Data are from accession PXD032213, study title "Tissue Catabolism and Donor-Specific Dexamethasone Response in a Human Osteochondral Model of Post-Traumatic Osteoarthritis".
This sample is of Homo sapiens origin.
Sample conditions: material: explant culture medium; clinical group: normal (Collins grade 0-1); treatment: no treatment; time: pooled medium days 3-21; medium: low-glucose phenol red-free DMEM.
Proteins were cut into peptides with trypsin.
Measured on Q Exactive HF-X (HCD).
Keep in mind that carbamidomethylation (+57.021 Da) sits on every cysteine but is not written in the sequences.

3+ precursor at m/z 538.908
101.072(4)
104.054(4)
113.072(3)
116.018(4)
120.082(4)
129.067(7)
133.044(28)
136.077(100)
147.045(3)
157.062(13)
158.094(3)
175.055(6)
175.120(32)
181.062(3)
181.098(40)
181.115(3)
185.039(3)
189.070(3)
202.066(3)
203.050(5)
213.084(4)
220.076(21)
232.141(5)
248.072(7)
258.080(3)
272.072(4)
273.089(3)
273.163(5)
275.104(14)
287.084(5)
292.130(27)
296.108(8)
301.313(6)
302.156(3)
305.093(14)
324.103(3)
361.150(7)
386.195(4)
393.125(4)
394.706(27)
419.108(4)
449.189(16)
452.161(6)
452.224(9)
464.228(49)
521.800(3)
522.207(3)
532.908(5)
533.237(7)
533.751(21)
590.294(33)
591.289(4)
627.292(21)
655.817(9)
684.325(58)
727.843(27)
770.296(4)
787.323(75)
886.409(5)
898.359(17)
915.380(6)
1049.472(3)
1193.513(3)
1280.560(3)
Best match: CSGMLYDQDRVDR (almost certain)
PTMs: only the fixed ones | Formula: C64H103N21O24S2 | Monoisotopic mass: 1613.6926 Da | Intensity explained: 52% | From protein: Cartilage intermediate layer protein 1 (CILP, O75339) | Species: Homo sapiens | Measured neutral mass: 1613.702 Da | Order not shown by the fragments: Q8-D9, R10-D12
Peak annotations: 101.07 immonium Q; 104.05 immonium M; 133.04 a1; 136.08 immonium Y; 158.09 y1-NH3; 175.12 y1; 189.07 internal GM; 220.08 a2; 248.07 b2; 273.16 y4 2+; 287.08 b3-H2O; 302.16 internal GML; 305.09 b3; 386.20 y6-NH3 2+; 394.71 y6 2+; 452.22 y7 2+; 532.91 parent-H2O 3+; 533.24 parent-NH3 3+; 533.75 y8 2+; 590.29 y9 2+; 655.82 y10 2+; 684.33 y11 2+; 727.84 y12 2+; 886.41 y7-NH3; 1049.47 y8-NH3